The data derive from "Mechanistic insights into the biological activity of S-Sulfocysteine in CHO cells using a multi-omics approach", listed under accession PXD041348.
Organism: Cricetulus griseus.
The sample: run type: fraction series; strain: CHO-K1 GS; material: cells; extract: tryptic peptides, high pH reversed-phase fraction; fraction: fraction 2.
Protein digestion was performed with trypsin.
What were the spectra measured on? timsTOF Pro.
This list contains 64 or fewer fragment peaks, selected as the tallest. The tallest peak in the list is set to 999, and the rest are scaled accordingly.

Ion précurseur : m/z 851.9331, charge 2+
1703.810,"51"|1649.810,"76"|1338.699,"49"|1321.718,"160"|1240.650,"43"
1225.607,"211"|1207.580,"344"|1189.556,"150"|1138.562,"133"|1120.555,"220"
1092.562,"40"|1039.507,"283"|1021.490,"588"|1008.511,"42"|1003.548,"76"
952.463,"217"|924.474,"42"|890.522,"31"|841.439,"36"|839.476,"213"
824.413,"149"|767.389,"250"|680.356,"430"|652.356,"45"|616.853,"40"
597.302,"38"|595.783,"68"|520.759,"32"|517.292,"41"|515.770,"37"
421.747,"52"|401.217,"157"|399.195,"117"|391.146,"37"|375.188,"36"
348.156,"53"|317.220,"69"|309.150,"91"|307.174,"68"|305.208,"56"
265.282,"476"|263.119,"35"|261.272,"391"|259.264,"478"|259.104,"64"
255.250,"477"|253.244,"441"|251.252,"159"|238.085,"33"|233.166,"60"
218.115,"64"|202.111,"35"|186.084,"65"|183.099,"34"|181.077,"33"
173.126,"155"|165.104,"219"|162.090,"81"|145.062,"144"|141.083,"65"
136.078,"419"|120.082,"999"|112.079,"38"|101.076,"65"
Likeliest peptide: [+304.2071]-DPYSGQSVSLFQA
P(correct): 0.99
Modified residues: a TMTpro tag on the N-terminus
Precursor error: -1.1 ppm
Intensity explained: 47%
Interpreted peaks:
imm F	120.082
imm Y	136.078
internal SG	145.062
y2	218.115
y3-NH3	348.156
b2	517.292
a3	652.356
b3	680.356
b4	767.389
b5	824.413
a6	924.474
b6	952.463
b7-H2O	1021.490
b7	1039.507
b8-H2O	1120.555
b8	1138.562
b9-H2O	1207.580
b9	1225.607
b10	1338.699